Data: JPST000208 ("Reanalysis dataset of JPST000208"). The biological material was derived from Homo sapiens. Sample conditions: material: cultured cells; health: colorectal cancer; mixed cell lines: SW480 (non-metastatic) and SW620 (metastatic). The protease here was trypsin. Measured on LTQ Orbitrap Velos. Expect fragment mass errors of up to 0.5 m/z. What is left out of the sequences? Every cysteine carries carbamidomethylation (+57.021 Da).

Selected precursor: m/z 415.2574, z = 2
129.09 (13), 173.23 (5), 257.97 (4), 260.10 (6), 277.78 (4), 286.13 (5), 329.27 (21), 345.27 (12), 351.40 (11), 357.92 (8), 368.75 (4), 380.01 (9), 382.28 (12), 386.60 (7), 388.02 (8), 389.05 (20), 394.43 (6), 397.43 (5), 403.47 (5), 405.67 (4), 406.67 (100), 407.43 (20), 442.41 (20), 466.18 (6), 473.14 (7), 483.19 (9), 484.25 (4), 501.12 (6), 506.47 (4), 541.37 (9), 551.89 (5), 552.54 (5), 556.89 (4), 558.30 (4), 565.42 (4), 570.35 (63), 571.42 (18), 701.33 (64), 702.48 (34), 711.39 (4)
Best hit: KMKLPGR
Confidence: good
Could also be: nothing close
Modified residues: none
Molecular formula: C36H68N12O8S
Mass error: -0.2 ppm
Matched intensity: 64%
Bonds covered: 4 of 6
Protein: Large ribosomal subunit protein eL18 (RPL18, Q07020)
Position in protein: 69-75
Observed mass: 828.500 Da
Residues whose order the peaks leave open: P5-R7
Marked peaks:
mz,ion
329.27,y3
442.41,y4
570.35,y5
701.33,y6
351.40,y6++
260.10,b2
388.02,b3
501.12,b4
483.19,b4-H2O
406.67,precursor-H2O++
571.42,y5 isotope
702.48,y6 isotope